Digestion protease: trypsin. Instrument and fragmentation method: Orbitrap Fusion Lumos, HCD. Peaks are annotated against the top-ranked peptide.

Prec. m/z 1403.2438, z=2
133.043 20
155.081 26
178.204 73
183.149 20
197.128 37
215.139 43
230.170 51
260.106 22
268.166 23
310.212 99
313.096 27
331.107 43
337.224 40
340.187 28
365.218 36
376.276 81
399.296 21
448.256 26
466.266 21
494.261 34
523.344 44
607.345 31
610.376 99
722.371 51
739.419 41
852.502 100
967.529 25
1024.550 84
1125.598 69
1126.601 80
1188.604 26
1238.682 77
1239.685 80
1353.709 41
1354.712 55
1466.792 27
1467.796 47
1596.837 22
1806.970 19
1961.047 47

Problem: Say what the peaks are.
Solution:
ion	m/z
y1	376.276
y2	523.344
y3	610.376
y4	739.419
y5	852.502
y6	967.529
y7	1024.550
y8	1125.598
y9	1238.682
y10	1353.709
y11	1466.792
b2	215.139
b2-H2O	197.128
b3-H2O	310.212
int PG	155.081
int VC(cam)	260.106
int GPL	268.166
int PLE	340.187
int PGPL	365.218
int PGPLE	494.261
int PGPLEL	607.345
Imm-C(cam)	133.043
intact tag	230.170
y8 M+1	1126.601
y9 M+1	1239.685
y10 M+1	1354.712
y11 M+1	1467.796

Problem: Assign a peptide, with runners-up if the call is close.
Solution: LTLVC(cam)STAPGPLELDLTGDLESFK(tmt) (very high)

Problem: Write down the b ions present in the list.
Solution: b2.

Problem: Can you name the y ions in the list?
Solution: y1, y2, y3, y4, y5, y6, y7, y8, y9, y10 and y11.

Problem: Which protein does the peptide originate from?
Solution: Rho GDP-dissociation inhibitor 1 (Arhgdia, Q99PT1), residues 75 to 98.